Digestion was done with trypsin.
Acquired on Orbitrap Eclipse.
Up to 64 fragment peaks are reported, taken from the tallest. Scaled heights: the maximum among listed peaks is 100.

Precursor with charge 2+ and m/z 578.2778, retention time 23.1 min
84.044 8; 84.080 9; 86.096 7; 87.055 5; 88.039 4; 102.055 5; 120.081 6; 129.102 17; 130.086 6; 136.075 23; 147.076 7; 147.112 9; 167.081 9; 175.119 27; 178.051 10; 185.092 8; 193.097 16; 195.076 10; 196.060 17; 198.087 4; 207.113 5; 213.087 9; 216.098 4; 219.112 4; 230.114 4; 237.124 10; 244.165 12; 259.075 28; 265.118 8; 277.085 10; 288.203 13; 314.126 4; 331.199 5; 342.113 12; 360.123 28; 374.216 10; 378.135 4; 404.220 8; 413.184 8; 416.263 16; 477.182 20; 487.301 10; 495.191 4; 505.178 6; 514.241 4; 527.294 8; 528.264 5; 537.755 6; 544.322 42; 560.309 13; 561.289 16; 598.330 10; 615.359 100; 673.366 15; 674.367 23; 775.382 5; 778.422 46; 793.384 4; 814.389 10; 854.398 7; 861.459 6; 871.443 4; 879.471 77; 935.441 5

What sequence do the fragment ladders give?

Neutral mass 1154.541 Da (precursor m/z 578.2778, 2+).

y series, read from the C-terminus, beginning at water plus a proton (19.018):
y1 175.119: +156.101 = R
y2 288.203: +113.084 = L/I
y3 416.263: +128.060 = Q
y4 544.322: +128.059 = Q
y5 615.359: +71.037 = A
y6 778.422: +163.063 = Y
y7 879.471: +101.049 = T
From the last y ion to the whole peptide (MH+): 276.08 = possibly E + M(+15.99) (order not shown)

Take a proton (1.007) as the start and read the b series from the N-terminus:
b2 277.085: +276.078 = possibly E + M(+15.99) (order not shown)
b3 378.135: +101.050 = T

Combined: {276.078}TYAQQLR. These steps give only the mass of each gap. Each L may be isoleucine.

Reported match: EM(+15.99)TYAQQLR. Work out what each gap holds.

- EM(+15.99): calculated 276.078, observed 276.078
Calculated mass 1154.539 Da; observed 1154.541 Da.

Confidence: confident
Explained peaks:
  84.044 Imm-E-H2O
  86.096 Imm-L/I
  102.055 a1
  136.075 Imm-Y
  175.119 y1
  213.087 b2-CH4SO
  237.124 internal TY-CO
  259.075 b2-H2O
  265.118 internal TY
  277.085 b2
  288.203 y2
  360.123 b3-H2O
  378.135 b3
  416.263 y3
  527.294 y4-NH3
  544.322 y4
  598.330 y5-NH3
  615.359 y5
  778.422 y6
  861.459 y7-H2O
  879.471 y7